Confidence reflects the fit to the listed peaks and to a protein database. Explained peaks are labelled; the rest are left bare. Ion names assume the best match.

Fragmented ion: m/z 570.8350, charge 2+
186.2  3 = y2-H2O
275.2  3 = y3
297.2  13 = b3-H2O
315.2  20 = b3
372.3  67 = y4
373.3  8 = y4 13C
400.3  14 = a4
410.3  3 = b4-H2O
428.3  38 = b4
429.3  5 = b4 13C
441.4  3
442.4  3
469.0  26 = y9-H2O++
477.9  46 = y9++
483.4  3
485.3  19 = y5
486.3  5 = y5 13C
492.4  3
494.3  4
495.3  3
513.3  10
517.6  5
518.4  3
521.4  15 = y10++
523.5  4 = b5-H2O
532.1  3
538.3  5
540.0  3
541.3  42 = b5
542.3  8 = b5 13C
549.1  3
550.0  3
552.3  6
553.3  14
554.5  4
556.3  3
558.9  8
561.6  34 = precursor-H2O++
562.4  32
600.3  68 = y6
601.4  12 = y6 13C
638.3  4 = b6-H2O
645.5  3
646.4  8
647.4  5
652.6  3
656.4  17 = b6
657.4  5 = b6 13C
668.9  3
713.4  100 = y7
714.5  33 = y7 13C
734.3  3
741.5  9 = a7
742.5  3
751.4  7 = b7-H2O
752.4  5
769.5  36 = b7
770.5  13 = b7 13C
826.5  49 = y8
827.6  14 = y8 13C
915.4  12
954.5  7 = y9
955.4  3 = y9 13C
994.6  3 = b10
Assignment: VSQIIDIPAGK (high)
PTMs: none
Molecular formula: C51H89N13O16
Theoretical neutral mass: 1139.6550 Da
Matched intensity: 82%
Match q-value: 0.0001
Residues the ladder does not order: A9-G10

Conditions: Species in the dataset: Bathymodiolus thermophilus and Bathymodiolus azoricus. The peptides come from proteins digested with trypsin. MS2 resolution: low (0.5 m/z tolerance).